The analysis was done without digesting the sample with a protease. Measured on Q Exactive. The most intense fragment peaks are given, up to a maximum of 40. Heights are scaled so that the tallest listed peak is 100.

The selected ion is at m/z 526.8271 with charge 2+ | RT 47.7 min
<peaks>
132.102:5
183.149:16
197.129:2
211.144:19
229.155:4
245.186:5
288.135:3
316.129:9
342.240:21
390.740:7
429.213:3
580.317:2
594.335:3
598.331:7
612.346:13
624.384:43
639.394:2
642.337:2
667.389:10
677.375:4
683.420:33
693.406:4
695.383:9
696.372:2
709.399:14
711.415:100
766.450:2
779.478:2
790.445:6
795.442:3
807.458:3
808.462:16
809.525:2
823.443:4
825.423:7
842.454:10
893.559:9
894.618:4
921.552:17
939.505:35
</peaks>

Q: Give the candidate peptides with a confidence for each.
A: VPRGSTLPLL [0.98]

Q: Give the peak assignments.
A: {"b7": 711.415, "a7": 683.420, "y3": 342.240, "LP internal": 211.144, "b9": 921.552, "b8": 808.462, "LP-CO internal": 183.149, "PRGSTL internal": 612.346, "a9": 893.559, "b6": 598.331, "y1": 132.102, "y2": 245.186, "b7-H2O": 693.406, "b6-H2O": 580.317, "b2": 197.129}

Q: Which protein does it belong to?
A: Serine/threonine-protein kinase/endoribonuclease IRE1 (ERN1, O75460), residues 307 to 316.

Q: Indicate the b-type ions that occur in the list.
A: b2, b6, b7, b8 and b9.

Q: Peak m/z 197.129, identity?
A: m/z 197.129 is b2: the first 2 residues (VP), charge 1+.